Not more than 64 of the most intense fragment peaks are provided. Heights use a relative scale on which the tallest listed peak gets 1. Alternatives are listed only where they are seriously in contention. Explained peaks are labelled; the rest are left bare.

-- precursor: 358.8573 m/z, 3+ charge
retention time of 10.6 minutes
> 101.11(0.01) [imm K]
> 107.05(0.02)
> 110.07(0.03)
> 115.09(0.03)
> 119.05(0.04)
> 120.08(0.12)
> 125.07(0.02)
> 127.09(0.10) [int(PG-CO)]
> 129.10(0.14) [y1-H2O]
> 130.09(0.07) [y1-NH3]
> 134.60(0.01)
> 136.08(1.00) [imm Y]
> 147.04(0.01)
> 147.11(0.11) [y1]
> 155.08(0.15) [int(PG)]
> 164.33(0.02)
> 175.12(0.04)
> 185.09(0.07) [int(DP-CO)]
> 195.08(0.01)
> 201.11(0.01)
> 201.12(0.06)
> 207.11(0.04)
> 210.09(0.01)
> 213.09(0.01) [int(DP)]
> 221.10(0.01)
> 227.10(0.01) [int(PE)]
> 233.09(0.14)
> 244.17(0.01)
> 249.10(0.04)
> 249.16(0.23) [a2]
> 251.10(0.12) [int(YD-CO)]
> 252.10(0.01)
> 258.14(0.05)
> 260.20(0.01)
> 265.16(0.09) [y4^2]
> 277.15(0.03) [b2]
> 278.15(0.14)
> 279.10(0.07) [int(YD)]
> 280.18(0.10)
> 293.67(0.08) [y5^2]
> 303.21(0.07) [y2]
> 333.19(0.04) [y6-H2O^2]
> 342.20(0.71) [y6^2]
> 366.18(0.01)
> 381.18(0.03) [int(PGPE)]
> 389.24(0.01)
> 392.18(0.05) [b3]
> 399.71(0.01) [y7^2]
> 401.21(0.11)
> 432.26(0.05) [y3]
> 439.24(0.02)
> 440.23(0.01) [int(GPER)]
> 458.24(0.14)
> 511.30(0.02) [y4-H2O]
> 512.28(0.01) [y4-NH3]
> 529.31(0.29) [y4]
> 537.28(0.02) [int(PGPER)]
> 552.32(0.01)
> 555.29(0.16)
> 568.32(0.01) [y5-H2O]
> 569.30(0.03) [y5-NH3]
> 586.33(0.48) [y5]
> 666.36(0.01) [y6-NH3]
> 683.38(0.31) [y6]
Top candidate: LYDPGPERK
How sure: 99%
Other contenders: none
PTMs: none
Precursor error: -0.5 ppm
Intensity explained: 76%
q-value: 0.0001
Protein: Beta-1,4 N-acetylgalactosaminyltransferase 2 (B4galnt2, Q09199)
Location: 254-262
Taxon: Mus musculus
Observed mass: 1073.550 Da

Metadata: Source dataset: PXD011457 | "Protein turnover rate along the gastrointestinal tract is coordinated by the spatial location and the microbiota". The sample was obtained from Mus musculus. Sample details: fraction: SAX fraction pH 3. The digest was prepared with trypsin. Fragmentation was carried out by HCD.